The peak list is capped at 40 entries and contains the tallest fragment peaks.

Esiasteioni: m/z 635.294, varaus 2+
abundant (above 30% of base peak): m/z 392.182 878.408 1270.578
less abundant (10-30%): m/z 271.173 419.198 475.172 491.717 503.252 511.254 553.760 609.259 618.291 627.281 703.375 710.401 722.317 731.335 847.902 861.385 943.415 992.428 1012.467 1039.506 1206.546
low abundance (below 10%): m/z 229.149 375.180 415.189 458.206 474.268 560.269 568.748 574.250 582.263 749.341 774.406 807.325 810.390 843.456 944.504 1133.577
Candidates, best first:
1) YDLFNGGADAAR, probable, 90%
Intensity explained: 28% | Bonds covered: 5 of 11 | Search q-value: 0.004 | Protein match: GPI-anchor transamidase (PDIGIT_LOCUS3660, A0A9W4U9G4) | Residues: 330-341 | Protein's organism: Periconia digitata | Residues whose order the peaks leave open: D2-L3, N5-G6, A8-R12
What each peak is: 392.182 b_3 | 415.189 y_4-NH3 | 503.252 y_5 | 553.760 y_11²⁺ | 560.269 y_6 | 731.335 y_8 | 861.385 y_9-NH3 | 878.408 y_9

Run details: Sample species: Periconia digitata. The sample: strain: Y3 (CNCM I-4278); material: mycelium. Protease: trypsin. Source instrument: timsTOF Pro.